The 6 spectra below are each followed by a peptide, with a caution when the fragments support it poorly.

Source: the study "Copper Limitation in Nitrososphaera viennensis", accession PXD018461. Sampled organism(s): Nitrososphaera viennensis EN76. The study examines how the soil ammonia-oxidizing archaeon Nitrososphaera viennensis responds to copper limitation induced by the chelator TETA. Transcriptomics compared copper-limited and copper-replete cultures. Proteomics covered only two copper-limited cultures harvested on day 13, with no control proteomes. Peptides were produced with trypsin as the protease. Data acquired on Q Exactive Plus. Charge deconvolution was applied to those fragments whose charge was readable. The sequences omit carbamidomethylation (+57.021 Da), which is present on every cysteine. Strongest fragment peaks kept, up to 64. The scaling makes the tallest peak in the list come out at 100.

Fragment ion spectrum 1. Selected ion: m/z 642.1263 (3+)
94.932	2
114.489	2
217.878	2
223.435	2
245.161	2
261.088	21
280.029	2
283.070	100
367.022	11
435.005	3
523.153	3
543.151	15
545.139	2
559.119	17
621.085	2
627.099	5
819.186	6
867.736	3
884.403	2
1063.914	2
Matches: no confident match
Precursor neutral mass: 1923.357 Da

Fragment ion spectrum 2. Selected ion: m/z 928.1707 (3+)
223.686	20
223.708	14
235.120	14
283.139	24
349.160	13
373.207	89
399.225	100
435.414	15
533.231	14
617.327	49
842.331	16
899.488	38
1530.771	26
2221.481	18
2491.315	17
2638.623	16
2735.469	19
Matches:
1. GIIDIPHNIISPAFLHNLAEPFPEK (prob. 60%)
2. none of these (prob. 40%)
Precursor neutral mass: 2781.490 Da
Ion assignments: 399.225 (b4+) | 373.207 (y3+) | 617.327 (y5+) | 235.120 (int PH) | 349.160 (int PHN)

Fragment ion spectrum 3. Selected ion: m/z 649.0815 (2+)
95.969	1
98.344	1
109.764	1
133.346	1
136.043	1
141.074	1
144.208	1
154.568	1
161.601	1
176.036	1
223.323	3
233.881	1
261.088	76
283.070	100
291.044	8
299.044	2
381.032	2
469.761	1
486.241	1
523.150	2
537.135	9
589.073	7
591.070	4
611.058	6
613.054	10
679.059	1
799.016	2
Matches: unknown
Precursor neutral mass: 1296.148 Da

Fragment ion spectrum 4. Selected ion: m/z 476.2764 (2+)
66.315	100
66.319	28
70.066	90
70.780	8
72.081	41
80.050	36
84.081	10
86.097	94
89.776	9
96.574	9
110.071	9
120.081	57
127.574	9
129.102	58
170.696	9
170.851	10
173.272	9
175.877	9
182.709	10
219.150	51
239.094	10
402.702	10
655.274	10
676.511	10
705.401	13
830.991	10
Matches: no confident match
Precursor neutral mass: 950.538 Da

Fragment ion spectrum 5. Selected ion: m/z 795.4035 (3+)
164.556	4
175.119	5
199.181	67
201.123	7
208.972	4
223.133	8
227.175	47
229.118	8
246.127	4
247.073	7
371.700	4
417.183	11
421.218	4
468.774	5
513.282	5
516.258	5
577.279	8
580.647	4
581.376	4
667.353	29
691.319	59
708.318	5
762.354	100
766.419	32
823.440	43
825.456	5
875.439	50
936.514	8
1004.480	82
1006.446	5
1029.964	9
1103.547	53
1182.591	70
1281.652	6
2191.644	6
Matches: no reliable match
Precursor neutral mass: 2383.189 Da

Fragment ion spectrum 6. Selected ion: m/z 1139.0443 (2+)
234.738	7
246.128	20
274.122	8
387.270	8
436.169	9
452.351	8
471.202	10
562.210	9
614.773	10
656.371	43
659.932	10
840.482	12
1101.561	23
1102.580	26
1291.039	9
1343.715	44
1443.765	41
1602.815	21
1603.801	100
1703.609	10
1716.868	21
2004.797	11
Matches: unassigned
Precursor neutral mass: 2276.074 Da